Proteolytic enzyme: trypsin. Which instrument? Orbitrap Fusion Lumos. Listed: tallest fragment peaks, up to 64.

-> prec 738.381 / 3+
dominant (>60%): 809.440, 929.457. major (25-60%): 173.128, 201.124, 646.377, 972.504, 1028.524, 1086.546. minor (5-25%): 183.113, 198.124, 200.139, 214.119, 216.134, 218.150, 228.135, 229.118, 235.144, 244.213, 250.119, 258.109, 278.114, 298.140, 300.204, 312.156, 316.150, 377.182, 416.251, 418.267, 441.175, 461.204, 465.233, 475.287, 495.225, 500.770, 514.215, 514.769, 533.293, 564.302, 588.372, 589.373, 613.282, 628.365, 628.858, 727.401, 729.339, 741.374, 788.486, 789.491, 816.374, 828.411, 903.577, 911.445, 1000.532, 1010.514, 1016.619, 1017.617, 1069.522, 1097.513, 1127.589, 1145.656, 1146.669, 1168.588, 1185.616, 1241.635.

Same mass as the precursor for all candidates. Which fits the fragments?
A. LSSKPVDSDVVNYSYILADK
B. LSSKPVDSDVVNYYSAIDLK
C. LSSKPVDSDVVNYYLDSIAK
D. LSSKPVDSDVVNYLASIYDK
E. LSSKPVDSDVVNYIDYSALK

C = LSSKPVDSDVVNYYLDSIAK. Count of matched b and y ions: 14 for A, 15 for B, 18 for C, 14 for D and 15 for E.

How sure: very high, 99%
Identified fragments: {"b9": 929.457, "y7": 809.440, "y9": 1086.546, "b10": 1028.524, "y6": 646.377, "y8": 972.504, "a2": 173.128, "b2": 201.124, "y5": 533.293, "b9^2": 465.233, "y2": 218.150, "internal NY-CO": 250.119, "y4": 418.267, "internal VN": 214.119, "internal PVDSD": 514.215, "y10": 1185.616, "internal SK": 216.134, "y9-NH3": 1069.522, "b10-H2O": 1010.514, "b12": 1241.635, "internal NYY": 441.175, "internal NY": 278.114, "b7": 727.401, "y10-NH3": 1168.588, "internal PVDSDV": 613.282, "b11": 1127.589, "b9-H2O": 911.445, "internal LDS": 316.150, "internal LDS-H2O": 298.140, "a10": 1000.532, "internal PVD": 312.156, "b10^2": 514.769, "b4": 416.251, "b2-H2O": 183.113, "y6-H2O": 628.365, "internal LD": 229.118, "internal SK-H2O": 198.124, "y2-H2O": 200.139, "internal VNY": 377.182, "b11^2": 564.302}